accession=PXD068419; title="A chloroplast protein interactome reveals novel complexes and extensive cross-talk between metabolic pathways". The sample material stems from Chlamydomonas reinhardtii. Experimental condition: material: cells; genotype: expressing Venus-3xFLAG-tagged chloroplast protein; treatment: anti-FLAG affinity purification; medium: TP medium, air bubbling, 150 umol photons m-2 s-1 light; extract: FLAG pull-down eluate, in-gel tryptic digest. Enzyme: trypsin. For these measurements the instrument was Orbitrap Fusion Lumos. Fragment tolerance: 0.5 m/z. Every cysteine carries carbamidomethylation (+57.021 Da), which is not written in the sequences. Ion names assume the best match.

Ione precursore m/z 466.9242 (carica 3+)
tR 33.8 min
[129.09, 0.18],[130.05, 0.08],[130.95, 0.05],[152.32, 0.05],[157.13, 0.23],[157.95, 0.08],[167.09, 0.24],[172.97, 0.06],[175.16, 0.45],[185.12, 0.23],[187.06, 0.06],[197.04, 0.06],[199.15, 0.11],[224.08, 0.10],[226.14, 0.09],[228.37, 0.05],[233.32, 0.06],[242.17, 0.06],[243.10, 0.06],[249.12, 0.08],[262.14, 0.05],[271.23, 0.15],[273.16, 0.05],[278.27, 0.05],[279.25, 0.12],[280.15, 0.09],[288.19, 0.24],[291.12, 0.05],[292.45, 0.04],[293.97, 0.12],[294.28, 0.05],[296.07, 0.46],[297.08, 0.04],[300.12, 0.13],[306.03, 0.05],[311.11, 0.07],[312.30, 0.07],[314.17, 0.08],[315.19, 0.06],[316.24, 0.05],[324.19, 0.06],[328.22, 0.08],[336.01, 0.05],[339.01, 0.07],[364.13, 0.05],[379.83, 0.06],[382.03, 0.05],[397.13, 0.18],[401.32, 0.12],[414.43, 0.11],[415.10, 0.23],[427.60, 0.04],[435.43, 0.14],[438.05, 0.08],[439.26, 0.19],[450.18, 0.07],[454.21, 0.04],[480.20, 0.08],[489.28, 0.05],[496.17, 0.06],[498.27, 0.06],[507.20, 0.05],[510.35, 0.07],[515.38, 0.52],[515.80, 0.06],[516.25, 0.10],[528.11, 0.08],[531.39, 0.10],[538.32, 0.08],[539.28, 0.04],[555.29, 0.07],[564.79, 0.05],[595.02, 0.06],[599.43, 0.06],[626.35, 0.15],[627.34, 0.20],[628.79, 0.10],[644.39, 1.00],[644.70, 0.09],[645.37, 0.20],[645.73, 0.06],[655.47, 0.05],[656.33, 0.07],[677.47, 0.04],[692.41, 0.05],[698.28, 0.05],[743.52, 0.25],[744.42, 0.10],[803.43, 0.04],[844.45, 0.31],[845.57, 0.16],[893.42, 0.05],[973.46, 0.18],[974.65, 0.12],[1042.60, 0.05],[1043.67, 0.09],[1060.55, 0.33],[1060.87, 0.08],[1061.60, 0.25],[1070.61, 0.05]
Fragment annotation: 175.16 y1 +R; 288.19 y2 +L; 401.32 y3 +L; 515.38 y4 +N; 644.39 y5 +E; 743.52 y6 +V; 844.45 y7 +T; 973.46 y8 +E; 1060.55 y9 +S; 129.09 b2 +GA; 242.17 b3 +L; 555.29 b6 +PSE; 656.33 b7 +T; 157.13 y1-18; 271.23 y2-17; 626.35 y5-18; 1042.60 y9-18; 224.08 b3-18; 744.42 y6 13C; 845.57 y7 13C; 974.65 y8 13C
Interpretation: GALPSETVENLLR (very high)
Mods: none; Calculated monoisotopic mass: 1397.7514 Da; Matched intensity: 41%; Species: Chlamydomonas reinhardtii; Stretches of unproven order: G1-A2